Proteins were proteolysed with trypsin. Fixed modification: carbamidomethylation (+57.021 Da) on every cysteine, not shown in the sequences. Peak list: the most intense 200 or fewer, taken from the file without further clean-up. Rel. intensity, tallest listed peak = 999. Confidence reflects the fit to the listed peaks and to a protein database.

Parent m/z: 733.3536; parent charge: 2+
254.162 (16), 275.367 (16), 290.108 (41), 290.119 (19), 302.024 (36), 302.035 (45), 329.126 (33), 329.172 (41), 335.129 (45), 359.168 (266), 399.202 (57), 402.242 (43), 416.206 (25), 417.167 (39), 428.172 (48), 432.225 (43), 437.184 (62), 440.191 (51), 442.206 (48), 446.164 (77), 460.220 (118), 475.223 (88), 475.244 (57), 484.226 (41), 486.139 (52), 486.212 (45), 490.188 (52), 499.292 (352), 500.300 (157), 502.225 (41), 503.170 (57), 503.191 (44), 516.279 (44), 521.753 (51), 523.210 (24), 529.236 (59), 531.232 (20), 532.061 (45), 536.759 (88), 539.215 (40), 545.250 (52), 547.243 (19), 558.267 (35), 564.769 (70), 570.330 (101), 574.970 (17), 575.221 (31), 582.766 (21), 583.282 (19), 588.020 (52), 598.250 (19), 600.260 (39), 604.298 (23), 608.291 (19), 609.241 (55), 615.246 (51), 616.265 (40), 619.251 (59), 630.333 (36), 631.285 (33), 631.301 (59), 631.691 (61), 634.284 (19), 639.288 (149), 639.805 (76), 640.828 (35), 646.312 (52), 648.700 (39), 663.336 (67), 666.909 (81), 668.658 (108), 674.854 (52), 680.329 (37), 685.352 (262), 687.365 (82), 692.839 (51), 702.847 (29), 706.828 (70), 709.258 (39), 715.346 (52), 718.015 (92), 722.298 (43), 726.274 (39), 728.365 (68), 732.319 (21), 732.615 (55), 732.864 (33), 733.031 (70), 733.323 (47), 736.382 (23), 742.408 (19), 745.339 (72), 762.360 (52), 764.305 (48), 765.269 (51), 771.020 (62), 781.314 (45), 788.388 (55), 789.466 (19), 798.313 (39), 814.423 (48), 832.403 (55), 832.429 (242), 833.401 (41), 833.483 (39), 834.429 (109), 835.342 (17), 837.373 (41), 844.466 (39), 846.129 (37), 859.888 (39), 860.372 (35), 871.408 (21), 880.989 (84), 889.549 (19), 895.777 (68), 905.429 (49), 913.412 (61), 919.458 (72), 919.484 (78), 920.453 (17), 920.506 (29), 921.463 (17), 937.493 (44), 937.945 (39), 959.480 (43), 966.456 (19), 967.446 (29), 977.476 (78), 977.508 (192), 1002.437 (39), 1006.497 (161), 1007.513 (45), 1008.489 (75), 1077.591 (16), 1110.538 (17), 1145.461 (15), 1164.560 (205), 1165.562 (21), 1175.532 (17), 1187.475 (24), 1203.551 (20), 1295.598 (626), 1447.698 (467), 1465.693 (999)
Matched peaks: [(402.242, "y4"), (499.292, "y5"), (570.330, "y6"), (685.352, "y7"), (832.429, "y8"), (919.458, "y9"), (1006.497, "y10"), (1164.560, "y12"), (1295.598, "y13"), (359.168, "b4"), (460.220, "b5"), (547.243, "b6"), (634.284, "b7"), (814.423, "y8-18"), (639.288, "y13-18^2"), (639.805, "y13-17^2"), (442.206, "b5-18"), (529.236, "b6-18"), (616.265, "b7-18"), (432.225, "a5"), (1465.693, "precursor"), (920.453, "y9 iso1"), (921.463, "y9 iso2"), (1165.562, "y12 iso1")]
Peptide: GIMGTSSFDAPGVAR
Confidence in the match: high, 99%
Molecular formula: C62H100N18O21S | Theoretical neutral mass: 1464.7031 Da | Share of listed intensity explained: 40% | Backbone bonds with an ion: 10 of 14 | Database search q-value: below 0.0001 | Observed mass: 1464.693 Da